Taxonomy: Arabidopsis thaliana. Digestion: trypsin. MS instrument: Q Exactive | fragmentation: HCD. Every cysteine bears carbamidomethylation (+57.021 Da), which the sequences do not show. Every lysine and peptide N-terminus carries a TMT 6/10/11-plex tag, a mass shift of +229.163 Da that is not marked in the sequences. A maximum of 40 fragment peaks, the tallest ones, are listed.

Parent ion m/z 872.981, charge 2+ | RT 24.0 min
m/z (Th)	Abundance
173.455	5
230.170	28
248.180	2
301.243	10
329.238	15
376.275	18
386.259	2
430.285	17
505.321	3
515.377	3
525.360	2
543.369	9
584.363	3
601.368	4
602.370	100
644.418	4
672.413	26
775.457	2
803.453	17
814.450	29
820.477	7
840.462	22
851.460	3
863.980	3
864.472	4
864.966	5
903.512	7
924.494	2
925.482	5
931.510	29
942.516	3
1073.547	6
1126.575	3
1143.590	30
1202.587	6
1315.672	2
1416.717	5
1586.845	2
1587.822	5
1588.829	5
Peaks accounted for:
376.275 → y1
505.321 → y2
602.370 → y3
814.450 → y5
942.516 → y6
1073.547 → y7
1202.587 → y8
1315.672 → y9
1416.717 → y10
329.238 → b1
430.285 → b2
543.369 → b3
672.413 → b4
803.453 → b5
931.510 → b6
1143.590 → b8
584.363 → y3-H2O
924.494 → y6-H2O
925.482 → y6-NH3
525.360 → b3-H2O
301.243 → a1
515.377 → a3
644.418 → a4
775.457 → a5
903.512 → a6
863.980 → parent-H2O^2
864.472 → parent-NH3^2
230.170 → intact tag
Candidates, best first:
1. VTIEMQPDPEK - firm
Modifications: only the fixed ones | Share of listed intensity explained: 86% | Cleavages seen: 9 of 10 | Order not fixed by the main ion series: P7-D8